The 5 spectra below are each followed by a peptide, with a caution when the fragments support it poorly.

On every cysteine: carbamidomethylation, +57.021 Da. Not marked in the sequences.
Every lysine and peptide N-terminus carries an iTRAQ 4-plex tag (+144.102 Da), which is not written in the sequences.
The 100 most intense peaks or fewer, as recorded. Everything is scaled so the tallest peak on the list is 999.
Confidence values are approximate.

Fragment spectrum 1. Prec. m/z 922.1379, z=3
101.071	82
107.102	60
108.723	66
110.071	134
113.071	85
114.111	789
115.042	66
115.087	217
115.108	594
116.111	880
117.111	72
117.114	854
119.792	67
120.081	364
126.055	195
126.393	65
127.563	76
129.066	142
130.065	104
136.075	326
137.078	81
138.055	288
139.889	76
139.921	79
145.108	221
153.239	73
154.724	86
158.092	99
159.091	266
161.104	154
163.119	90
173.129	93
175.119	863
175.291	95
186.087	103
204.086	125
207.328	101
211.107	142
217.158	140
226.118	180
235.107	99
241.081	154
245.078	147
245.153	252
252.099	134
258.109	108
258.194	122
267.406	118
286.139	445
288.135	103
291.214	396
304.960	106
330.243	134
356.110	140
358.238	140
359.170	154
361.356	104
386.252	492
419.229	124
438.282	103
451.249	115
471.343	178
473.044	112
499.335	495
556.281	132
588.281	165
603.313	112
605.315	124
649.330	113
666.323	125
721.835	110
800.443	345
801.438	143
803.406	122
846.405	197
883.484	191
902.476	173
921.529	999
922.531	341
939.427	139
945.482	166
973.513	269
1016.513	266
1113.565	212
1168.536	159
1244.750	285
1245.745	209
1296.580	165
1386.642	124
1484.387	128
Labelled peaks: y1+ +R = 175.119 | y4+ +SYY = 588.281 | y5++ +Q(+0.98) = 359.170 | b1+ +L = 258.194 | b2+ +Q = 386.252 | b3+ +I = 499.335 | b5+ +WD = 800.443 | b15++ = 973.513 | y1-NH3+ = 158.092 | b6-H2O+ = 883.484 | a3+ = 471.343 | Imm-Q = 101.071 | Imm-F = 120.081 | Imm-Y = 136.075 | Imm-W = 159.091 | whole tag = 145.108 | tag reporter = 114.111 | tag reporter = 115.108 | tag reporter = 116.111 | tag reporter = 117.111 | tag reporter = 117.114 | Imm-Y iso1 = 137.078
Match: LQIWDTAGQERFRSITQ(+0.98)SYYR at M+1 (doubtful) or LQIWDTAGQ(+0.98)ERFRSITQSYYR at M+1 (doubtful) or LQIWDTAGQERFRSITQSYYR at M+2 (doubtful)
The 1 Da shift has two readings: isotope or deamidation.
Measured neutral mass: 2763.392 Da (M+1 peak)

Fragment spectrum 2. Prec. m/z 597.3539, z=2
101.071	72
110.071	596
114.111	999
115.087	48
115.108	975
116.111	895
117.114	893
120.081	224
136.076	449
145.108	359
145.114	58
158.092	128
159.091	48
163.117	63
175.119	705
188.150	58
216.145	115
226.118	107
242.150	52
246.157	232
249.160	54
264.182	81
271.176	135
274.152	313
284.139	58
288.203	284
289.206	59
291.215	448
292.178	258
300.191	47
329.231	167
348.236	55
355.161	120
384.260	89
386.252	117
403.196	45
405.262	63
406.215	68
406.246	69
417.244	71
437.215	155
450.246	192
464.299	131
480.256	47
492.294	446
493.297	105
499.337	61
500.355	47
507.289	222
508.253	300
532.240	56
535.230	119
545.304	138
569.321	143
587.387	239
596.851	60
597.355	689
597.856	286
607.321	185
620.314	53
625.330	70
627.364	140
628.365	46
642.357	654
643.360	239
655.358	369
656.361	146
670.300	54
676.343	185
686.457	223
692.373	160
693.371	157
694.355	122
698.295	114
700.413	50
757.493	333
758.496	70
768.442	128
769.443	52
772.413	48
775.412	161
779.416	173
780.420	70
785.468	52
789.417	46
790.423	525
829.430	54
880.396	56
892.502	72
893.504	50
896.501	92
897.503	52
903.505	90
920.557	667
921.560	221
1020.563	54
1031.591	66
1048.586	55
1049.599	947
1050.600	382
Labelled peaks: y1+ +R = 175.119 | y2+ +L = 288.203 | y4+ +VL = 500.355 | y5+ +S = 587.387 | y6+ +V = 686.457 | y7+ +A = 757.493 | y8+ +Y = 920.557 | b1+ +E = 274.152 | b2+ +Y = 437.215 | b3+ +A = 508.253 | b4+ +V = 607.321 | b5+ +S = 694.355 | y1-NH3+ = 158.092 | y2-NH3+ = 271.176 | y3-NH3+ = 384.260 | b5-H2O+ = 676.343 | b6-H2O+ = 775.412 | a1+ = 246.157 | a3+ = 480.256 | p++ = 597.355 | int. SVL = 300.191 | Imm-Y = 136.076 | whole tag = 145.108 | tag reporter = 114.111 | tag reporter = 115.108 | tag reporter = 116.111 | tag reporter = 117.114 | y2+ iso1 = 289.206 | p++ iso1 = 597.856 | y7+ iso1 = 758.496 | y8+ iso1 = 921.560
Match: EYAVSVLLR (confident)
Share of listed intensity explained: 51%; Measured neutral mass: 1192.693 Da; Order not fixed by the main ion series: V6-L7

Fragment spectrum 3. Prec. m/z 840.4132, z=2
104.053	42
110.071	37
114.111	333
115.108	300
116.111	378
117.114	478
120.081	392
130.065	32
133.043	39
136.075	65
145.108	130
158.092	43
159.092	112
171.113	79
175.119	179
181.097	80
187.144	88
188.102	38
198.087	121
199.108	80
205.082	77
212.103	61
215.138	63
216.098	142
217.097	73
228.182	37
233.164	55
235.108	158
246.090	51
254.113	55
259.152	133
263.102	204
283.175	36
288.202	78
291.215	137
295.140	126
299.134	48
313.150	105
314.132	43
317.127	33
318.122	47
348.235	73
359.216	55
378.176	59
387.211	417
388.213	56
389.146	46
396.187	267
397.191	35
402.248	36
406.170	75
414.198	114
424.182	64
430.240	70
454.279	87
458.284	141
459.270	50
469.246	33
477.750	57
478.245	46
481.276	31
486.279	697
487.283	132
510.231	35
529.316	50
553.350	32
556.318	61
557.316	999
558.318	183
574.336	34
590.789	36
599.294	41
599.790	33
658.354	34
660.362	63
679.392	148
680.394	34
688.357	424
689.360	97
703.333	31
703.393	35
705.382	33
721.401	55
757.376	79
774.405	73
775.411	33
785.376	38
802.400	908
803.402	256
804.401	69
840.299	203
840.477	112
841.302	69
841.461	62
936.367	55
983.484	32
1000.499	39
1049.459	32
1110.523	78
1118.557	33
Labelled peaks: y2+ +DA = 205.082 | b1+ +N = 259.152 | b2+ +Q = 387.211 | b3+ +V = 486.279 | b4+ +A = 557.316 | b5+ +M = 688.357 | b6+ +N = 802.400 | b8+ +PT = 1000.499 | b6-NH3+ = 785.376 | a2+ = 359.216 | a3+ = 458.284 | a5+ = 660.362 | a6+ = 774.405 | int. VA = 171.113 | int. PT-H2O = 181.097 | int. TI-CO = 187.144 | int. TN-CO = 188.102 | int. TN-H2O = 198.087 | int. PT = 199.108 | int. NP = 212.103 | int. TI = 215.138 | int. TN = 216.098 | int. FD-CO = 235.108 | int. MN = 246.090 | int. FD = 263.102 | int. NPT-H2O = 295.140 | int. NPT = 313.150 | int. AMN = 317.127 | int. PTNT = 414.198 | Imm-M = 104.053 | Imm-F = 120.081 | whole tag = 145.108 | tag reporter = 114.111 | tag reporter = 115.108 | tag reporter = 116.111 | tag reporter = 117.114 | b2+ iso1 = 388.213 | b3+ iso1 = 487.283 | b4+ iso1 = 558.318 | b5+ iso1 = 689.360 | a6+ iso1 = 775.411 | b6+ iso1 = 803.402 | b6+ iso2 = 804.401
Match: NQVAMNPTNTIFDA (confident)
Share of listed intensity explained: 70%; Measured neutral mass: 1678.812 Da; Order not fixed by the main ion series: P7-T8, N9-F12, D13-A14

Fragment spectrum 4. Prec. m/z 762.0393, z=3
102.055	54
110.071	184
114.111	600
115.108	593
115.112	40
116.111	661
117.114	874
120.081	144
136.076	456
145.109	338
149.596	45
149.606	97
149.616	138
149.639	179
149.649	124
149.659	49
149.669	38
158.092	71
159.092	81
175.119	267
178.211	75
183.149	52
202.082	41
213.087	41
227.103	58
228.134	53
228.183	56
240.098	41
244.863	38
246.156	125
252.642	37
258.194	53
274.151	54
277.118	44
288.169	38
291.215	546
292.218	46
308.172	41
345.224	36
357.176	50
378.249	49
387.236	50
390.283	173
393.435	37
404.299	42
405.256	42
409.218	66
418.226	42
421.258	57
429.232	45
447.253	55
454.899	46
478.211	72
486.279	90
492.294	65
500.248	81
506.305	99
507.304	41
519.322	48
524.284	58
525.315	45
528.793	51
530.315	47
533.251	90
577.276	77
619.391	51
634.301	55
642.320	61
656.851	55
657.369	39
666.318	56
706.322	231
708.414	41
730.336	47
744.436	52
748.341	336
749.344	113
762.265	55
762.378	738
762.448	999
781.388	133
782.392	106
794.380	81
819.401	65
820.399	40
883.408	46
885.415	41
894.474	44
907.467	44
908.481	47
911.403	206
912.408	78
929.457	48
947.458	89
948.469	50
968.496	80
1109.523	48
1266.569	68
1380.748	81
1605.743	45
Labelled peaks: y1+ +R = 175.119 | y2+ +A = 246.156 | y3+ +Y = 409.218 | y5+ +QE = 666.318 | y6+ +Q = 794.380 | y7+ +L = 907.467 | y9+ +SD = 1109.523 | b3+ +ADM(+15.99) = 478.211 | b4+ +V = 577.276 | b5+ +E = 706.322 | b6+ +I = 819.401 | b8+ +AG = 947.458 | y1-NH3+ = 158.092 | b5-CH4SO+ = 642.320 | b8-H2O+ = 929.457 | int. DLQ = 357.176 | Imm-E = 102.055 | Imm-Y = 136.076 | whole tag = 145.109 | tag reporter = 114.111 | tag reporter = 115.108 | tag reporter = 115.112 | tag reporter = 116.111 | tag reporter = 117.114 | b6+ iso1 = 820.399 | b8+ iso1 = 948.469
Match: ADM(+15.99)VEIAGLNSDLQQEYAR at M+1 (confident)
Share of listed intensity explained: 41%; Measured neutral mass: 2283.096 Da (M+1 peak); Order not fixed by the main ion series: A1-M3, A7-G8, L9-N10, S11-D12, Q15-E16

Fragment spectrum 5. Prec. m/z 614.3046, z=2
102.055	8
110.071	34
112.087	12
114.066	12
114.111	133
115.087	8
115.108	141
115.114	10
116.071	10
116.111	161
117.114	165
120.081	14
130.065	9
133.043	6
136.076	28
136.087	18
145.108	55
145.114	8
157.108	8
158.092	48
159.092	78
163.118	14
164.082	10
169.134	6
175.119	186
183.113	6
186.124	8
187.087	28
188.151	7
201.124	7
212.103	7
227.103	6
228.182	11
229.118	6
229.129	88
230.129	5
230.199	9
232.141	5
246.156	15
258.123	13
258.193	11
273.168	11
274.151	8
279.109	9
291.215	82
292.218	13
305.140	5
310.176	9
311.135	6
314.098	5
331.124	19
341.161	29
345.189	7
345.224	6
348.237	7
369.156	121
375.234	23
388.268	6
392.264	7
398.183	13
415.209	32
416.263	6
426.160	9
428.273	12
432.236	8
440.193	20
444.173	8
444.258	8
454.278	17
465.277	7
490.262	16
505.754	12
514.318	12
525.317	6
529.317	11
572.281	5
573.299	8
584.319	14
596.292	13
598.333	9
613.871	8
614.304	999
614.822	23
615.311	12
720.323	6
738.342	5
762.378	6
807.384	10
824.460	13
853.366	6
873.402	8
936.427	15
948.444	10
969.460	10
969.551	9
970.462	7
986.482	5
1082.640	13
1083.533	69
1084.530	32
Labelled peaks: y1+ +R = 175.119 | y3+ +SL = 375.234 | y4+ +D = 490.262 | y7+ +TTD = 807.384 | y8+ +E = 936.427 | b5+ = 738.342 | b6+ +D = 853.366 | y1-H2O+ = 157.108 | y1-NH3+ = 158.092 | p++ = 614.304 | Imm-E = 102.055 | Imm-R-NH3 = 112.087 | Imm-F = 120.081 | whole tag = 145.108 | tag reporter = 114.111 | tag reporter = 115.108 | tag reporter = 115.114 | tag reporter = 116.111 | tag reporter = 117.114
Match: FETTDDSLR (fairly confident)
Share of listed intensity explained: 61%; Measured neutral mass: 1226.595 Da; Order not fixed by the main ion series: T3-D5, S7-L8

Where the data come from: The analysed material came from Mus musculus. The sample: material: sperm; itraq mix: Cmtm4 knockout and wild type. Digestion: trypsin. Tandem mass spectra were obtained on Q Exactive.